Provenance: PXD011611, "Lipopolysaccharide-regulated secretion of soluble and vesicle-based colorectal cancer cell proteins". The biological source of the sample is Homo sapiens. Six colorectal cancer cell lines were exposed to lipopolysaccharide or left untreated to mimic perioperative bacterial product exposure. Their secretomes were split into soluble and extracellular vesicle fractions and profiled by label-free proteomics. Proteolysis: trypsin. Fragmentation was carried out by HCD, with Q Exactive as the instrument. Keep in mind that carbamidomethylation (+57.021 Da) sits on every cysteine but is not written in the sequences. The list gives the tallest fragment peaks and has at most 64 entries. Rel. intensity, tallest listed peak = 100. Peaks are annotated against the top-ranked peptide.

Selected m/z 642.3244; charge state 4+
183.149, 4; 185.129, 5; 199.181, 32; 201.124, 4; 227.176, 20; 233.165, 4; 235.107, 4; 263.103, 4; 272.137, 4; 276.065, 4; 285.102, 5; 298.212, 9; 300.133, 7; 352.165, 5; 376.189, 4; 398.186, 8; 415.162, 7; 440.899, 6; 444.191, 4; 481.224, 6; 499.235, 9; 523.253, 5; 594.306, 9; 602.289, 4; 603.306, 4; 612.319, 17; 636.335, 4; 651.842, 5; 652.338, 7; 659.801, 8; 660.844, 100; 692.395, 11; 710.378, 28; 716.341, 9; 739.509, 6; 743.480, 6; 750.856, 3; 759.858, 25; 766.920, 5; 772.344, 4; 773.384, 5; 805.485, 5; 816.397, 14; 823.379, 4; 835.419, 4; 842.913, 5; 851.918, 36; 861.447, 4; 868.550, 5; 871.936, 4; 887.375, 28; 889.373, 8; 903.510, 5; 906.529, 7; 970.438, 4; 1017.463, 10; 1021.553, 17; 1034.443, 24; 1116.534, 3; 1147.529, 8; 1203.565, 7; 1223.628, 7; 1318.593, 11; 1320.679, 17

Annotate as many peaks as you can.
692.395 = y(6), 805.485 = y(7) +L, 906.529 = y(8) +T, 1021.553 = y(9) +D, 1223.628 = y(10) +W[Oxidation], 1320.679 = y(11) +P, 660.844 = y(11)²⁺, 440.899 = y(11)³⁺, 710.378 = y(12)²⁺ +V, 766.920 = y(13)²⁺ +I, 285.102 = b(2) +M[Oxidation]H, 398.186 = b(3) +I, 499.235 = b(4) +T, 612.319 = b(5) +L, 772.344 = b(6) +C, 887.375 = b(7) +D, 444.191 = b(7)²⁺, 1034.443 = b(8) +F, 1147.529 = b(9) +I, 603.306 = y(10)-H2O²⁺, 651.842 = y(11)-H2O²⁺, 652.338 = y(11)-NH3²⁺, 481.224 = b(4)-H2O, 594.306 = b(5)-H2O, 823.379 = b(7)-CH4SO, 201.124 = internal-LS, 235.107 = internal-DF-CO, 263.103 = internal-DF, 276.065 = internal-CD, 300.133 = internal-PW[Oxidation], 376.189 = internal-DFI, 415.162 = internal-PW[Oxidation]D

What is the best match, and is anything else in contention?
M[Oxidation]HITLCDFIVPW[Oxidation]DTLSTTQKK [85%]

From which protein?
Metalloproteinase inhibitor 2 (TIMP2, P16035), residues 122 to 142.

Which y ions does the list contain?
y6, y7, y8, y9, y10, y11, y12 and y13.

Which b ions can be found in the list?
b2, b3, b4, b5, b6, b7, b8 and b9.

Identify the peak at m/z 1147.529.
The peak at m/z 1147.529 comes from b(9), that is, the first 9 residues (MHITLCDFI), charge 1+.